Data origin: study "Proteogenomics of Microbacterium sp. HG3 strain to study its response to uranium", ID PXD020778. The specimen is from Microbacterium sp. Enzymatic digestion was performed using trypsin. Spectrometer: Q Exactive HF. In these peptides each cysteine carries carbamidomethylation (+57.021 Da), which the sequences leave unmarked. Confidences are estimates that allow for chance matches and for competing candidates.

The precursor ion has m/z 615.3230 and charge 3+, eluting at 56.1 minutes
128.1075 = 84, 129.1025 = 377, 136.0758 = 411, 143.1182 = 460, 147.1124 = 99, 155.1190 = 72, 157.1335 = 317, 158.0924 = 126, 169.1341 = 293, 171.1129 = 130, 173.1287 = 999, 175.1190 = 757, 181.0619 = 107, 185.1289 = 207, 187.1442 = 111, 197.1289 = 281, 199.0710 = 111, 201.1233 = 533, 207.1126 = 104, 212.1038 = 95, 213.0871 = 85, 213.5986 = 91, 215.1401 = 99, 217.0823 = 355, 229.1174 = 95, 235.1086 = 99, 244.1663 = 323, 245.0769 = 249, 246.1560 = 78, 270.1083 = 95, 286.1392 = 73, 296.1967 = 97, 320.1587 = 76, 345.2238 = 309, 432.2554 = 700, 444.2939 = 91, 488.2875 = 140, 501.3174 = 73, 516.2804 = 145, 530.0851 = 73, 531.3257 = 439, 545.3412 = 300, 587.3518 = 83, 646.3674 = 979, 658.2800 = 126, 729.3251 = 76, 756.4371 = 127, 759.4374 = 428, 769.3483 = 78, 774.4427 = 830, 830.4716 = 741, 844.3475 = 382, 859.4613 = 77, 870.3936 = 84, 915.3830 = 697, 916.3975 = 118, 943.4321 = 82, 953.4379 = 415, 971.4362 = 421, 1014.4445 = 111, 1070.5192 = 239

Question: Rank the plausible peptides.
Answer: DEGVRPDTTVQTLSGLR (confident)

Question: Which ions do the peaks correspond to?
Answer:
175.1190 y1
345.2238 y3
432.2554 y4
545.3412 y5
774.4427 y7
245.0769 b2
769.3483 b7
870.3936 b8
971.4362 b9
1070.5192 b10
158.0924 y1-NH3
756.4371 y7-H2O
953.4379 b9-H2O
217.0823 a2
286.1392 int EGV

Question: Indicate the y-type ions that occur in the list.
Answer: y1, y3, y4, y5 and y7.